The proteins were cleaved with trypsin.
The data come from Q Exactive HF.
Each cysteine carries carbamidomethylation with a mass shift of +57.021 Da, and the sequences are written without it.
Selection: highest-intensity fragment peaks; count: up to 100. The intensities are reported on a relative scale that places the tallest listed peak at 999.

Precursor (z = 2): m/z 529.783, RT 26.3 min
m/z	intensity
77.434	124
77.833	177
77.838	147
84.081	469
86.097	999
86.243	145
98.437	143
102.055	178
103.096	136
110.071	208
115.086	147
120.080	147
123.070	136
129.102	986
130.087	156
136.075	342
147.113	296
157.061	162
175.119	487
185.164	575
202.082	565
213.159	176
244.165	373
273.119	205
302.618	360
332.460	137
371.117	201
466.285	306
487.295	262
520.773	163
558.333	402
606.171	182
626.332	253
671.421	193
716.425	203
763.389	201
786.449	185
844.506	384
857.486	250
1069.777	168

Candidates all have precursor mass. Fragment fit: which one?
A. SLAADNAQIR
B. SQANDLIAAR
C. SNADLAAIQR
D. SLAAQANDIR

C
Matched b and y ions: 2 for A, 1 for B, 8 for C and 1 for D.

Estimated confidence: 99%
Peak annotations:
86.097: L/I immonium
202.082: b2
175.119: y1
558.333: y5
487.295: y4
857.486: y8
273.119: b3
371.117: b4-NH3
671.421: y6
786.449: y7
520.773: precursor-H2O++